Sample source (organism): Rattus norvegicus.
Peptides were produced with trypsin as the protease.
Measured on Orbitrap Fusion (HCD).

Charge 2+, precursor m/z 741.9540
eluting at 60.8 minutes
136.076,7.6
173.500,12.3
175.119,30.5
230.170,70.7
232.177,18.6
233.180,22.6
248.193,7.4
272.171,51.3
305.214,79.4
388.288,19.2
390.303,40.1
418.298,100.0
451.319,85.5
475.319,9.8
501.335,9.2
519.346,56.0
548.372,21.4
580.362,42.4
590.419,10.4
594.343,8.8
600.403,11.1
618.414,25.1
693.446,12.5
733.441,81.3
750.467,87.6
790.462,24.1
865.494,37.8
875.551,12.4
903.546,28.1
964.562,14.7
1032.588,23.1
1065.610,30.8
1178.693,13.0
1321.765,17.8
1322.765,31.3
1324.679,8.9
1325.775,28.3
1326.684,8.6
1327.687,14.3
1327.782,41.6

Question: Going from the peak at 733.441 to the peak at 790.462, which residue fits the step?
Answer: The gap equals 57.021 and corresponds to glycine (G), which has a residue mass of 57.021.

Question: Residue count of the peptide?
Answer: Peptide length = 8 residues.

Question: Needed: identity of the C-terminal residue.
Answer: Residue: lysine (K).

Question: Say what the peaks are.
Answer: y1 +K(+304.21) = 451.319; y2 +E = 580.362; y3 +L = 693.446; y4 +G = 750.467; y5 +D = 865.494; y6 +V = 964.562; y7 +T = 1065.610; b1 +(+304.21)-L = 418.298; b2 +T = 519.346; b3 +V = 618.414; b4 +D = 733.441; b5 +G = 790.462; b6 +L = 903.546; b7 +E = 1032.588; b2-H2O = 501.335; b3-H2O = 600.403; a1 = 390.303; a3 = 590.419; a6 = 875.551; whole tag = 305.214

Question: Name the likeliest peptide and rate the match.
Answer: (+304.21)-LTVDGLEK(+304.21) (99%)

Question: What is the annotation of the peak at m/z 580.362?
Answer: m/z 580.362: y2, the last 2 residues (EK), charge 1+.

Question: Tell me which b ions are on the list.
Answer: b1, b2, b3, b4, b5, b6 and b7.

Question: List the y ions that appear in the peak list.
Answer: y1, y2, y3, y4, y5, y6 and y7.

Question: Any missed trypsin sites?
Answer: None present.